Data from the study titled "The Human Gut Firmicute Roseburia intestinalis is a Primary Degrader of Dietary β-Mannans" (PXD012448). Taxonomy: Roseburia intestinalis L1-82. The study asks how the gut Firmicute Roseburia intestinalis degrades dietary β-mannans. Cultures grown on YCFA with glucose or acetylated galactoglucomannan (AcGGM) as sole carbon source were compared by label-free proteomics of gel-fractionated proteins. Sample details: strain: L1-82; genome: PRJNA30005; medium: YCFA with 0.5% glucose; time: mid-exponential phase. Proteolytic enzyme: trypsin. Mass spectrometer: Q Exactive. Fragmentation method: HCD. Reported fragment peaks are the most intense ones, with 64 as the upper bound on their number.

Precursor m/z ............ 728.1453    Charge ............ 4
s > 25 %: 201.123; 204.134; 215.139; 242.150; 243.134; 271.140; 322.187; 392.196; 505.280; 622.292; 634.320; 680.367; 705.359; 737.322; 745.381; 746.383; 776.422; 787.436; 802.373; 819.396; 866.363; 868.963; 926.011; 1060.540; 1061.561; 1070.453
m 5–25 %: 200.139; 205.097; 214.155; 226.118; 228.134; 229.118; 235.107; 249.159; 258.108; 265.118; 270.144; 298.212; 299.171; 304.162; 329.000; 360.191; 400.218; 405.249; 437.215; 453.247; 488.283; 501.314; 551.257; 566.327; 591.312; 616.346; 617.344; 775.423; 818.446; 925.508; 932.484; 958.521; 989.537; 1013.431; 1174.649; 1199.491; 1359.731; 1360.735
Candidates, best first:
  KYIADNNIQLYTINAIDKAIEIGMGK - almost certain, 99%
Modifications: none; Calculated mass: 2908.5368 Da; Error: +5.2 ppm; From protein: Pyruvate:ferredoxin oxidoreductase (nifJ, C7GD83); Organism: Roseburia intestinalis; Observed mass: 2908.552 Da; Residues the ladder does not order: K1-I3, A4-D5, T12-I13, N14-A15, D17-K18, A19-I20, G23-M24, G25-K26
Marked peaks: 204.134 = y2, 299.171 = INA internal, 392.196 = y4, 400.218 = TINA internal, 405.249 = b3, 505.280 = y5, 591.312 = b5, 617.344 = y17^3, 634.320 = y6, 680.367 = y13^2, 705.359 = b6, 787.436 = y15^2, 802.373 = b7-NH3, 818.446 = y8, 819.396 = b7, 868.963 = y16^2, 925.508 = y17^2, 926.011 = y17^2 iso1, 932.484 = b8, 989.537 = y18^2, 1060.540 = b9, 1061.561 = y10, 1174.649 = y11, 1359.731 = y13, 1360.735 = y13 iso1
Likely co-fragmented peptide: VGNLSLSISLEGFEDANDFR/3 at m/z 728.36, with 271.140 = b3, 322.187 = y2, 437.215 = y3, 551.257 = y4, 622.292 = y5, 737.322 = y6, 866.363 = y7, 1013.431 = y8, 1070.453 = y9, 1199.491 = y10